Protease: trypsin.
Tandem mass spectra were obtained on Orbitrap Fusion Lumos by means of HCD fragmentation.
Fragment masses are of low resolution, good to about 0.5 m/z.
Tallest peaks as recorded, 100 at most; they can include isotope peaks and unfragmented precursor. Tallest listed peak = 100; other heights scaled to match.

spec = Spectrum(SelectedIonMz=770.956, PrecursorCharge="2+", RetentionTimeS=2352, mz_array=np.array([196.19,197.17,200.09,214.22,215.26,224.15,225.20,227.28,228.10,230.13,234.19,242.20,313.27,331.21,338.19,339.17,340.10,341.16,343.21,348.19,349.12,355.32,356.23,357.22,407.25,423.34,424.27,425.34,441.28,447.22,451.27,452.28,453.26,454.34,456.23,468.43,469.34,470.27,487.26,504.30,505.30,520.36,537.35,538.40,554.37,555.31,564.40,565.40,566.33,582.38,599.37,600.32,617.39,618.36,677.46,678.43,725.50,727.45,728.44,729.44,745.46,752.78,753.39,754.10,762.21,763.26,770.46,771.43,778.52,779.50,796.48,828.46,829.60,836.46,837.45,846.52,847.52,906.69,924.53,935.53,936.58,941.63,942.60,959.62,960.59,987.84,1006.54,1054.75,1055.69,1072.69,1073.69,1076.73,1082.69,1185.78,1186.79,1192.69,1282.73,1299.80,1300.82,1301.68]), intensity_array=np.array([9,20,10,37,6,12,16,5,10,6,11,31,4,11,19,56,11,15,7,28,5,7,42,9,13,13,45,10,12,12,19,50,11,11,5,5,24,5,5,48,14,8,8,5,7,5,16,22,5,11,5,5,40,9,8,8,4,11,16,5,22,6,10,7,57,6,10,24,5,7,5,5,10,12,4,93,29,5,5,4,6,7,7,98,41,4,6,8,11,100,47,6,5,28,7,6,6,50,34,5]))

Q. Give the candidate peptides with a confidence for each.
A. QLNILLTQLGVNSK
Confidence in the match: firm

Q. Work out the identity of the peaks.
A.
234.19: y2+
348.19: y3+
447.22: y4+
504.30: y5+
617.39: y6+
745.46: y7+
846.52: y8+
959.62: y9+
1072.69: y10+
1185.78: y11+
1299.80: y12+
242.20: b2+
356.23: b3+
469.34: b4+
582.38: b5+
796.48: b7+
924.53: b8+
331.21: y3-NH3+
487.26: y5-NH3+
599.37: y6-H2O+
727.45: y7-H2O+
728.44: y7-NH3+
828.46: y8-H2O+
941.63: y9-H2O+
942.60: y9-NH3+
1055.69: y10-NH3+
1282.73: y12-NH3+
224.15: b2-H2O+
225.20: b2-NH3+
338.19: b3-H2O+
339.17: b3-NH3+
451.27: b4-H2O+
452.28: b4-NH3+
564.40: b5-H2O+
565.40: b5-NH3+
677.46: b6-H2O+
778.52: b7-H2O+
779.50: b7-NH3+
906.69: b8-H2O+
1076.73: b10-H2O+
214.22: a2+
441.28: a4+
554.37: a5+
762.21: p-H2O++
357.22: b3+ isotope
453.26: b4-NH3+ isotope
470.27: b4+ isotope
505.30: y5+ isotope
566.33: b5-NH3+ isotope
618.36: y6+ isotope
729.44: y7-NH3+ isotope
847.52: y8+ isotope
960.59: y9+ isotope
1073.69: y10+ isotope
1186.79: y11+ isotope
1300.82: y12+ isotope